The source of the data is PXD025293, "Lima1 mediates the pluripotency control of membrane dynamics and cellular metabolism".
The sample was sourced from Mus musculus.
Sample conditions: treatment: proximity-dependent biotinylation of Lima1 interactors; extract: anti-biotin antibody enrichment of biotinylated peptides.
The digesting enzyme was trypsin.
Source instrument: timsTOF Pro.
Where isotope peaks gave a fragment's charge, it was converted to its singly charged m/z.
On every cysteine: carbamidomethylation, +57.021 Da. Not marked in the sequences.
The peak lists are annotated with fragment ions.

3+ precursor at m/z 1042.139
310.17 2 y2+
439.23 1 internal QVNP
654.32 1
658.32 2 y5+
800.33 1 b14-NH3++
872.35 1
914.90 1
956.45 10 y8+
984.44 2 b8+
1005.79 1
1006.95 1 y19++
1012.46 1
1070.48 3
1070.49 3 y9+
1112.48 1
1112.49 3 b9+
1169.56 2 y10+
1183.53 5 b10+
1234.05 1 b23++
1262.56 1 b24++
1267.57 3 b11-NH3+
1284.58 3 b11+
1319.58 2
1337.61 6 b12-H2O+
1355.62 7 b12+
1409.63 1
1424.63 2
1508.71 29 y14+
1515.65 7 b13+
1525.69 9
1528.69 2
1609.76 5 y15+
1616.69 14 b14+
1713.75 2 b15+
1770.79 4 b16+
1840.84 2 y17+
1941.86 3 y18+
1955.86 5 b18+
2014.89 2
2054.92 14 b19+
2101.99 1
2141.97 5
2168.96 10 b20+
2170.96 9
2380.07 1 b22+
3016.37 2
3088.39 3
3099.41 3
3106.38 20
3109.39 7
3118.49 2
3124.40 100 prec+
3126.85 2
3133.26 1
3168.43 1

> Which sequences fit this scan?
CACHQLTIQATACTPGGQVNPNSGYQYK (99%)

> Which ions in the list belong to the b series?
b8, b9, b10, b11, b12, b13, b14, b15, b16, b18, b19, b20, b22, b23 and b24.

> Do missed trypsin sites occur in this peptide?
Missed cleavages: none.

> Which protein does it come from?
Histone-lysine N-methyltransferase SETDB1 (Setdb1, O88974), residues 758 to 785.

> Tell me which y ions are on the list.
y2, y5, y8, y9, y10, y14, y15, y17, y18 and y19.